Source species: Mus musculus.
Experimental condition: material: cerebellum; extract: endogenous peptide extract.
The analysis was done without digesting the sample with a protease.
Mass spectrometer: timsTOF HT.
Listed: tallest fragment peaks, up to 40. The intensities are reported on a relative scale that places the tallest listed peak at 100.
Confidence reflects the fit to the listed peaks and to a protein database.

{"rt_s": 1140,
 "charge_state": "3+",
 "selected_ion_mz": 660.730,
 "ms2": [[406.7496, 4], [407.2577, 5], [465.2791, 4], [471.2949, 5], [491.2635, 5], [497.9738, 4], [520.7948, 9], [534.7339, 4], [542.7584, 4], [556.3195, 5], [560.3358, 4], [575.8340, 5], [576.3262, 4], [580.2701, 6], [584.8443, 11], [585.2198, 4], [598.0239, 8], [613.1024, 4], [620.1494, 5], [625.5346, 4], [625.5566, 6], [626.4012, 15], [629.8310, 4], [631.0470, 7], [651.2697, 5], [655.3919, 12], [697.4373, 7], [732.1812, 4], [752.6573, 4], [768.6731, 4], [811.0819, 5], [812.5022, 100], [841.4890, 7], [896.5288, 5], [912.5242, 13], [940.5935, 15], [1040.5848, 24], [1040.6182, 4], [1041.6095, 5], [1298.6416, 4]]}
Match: AVSRVLAGSAQKPASRVLVA
Confidence: 0.90
Calculated mass: 1979.1640 Da; Explained intensity: 61%; Bonds covered: 7 of 19; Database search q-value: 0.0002; Protein match: Pyruvate dehydrogenase E1 component subunit alpha, somatic form, mitochondrial (Pdha1, P35486); Protein positions: 7-26; Protein's organism: Mus musculus; Neutral mass: 1979.168 Da
Peak labels: y8++ = 406.7496; b11++ = 520.7948; b12-H2O++ = 575.8340; b12-NH3++ = 576.3262; b12++ = 584.8443; b6+ = 626.4012; b7+ = 697.4373; y8+ = 812.5022; b9+ = 841.4890; b18++ = 896.5288; b10+ = 912.5242; y9+ = 940.5935; b11+ = 1040.5848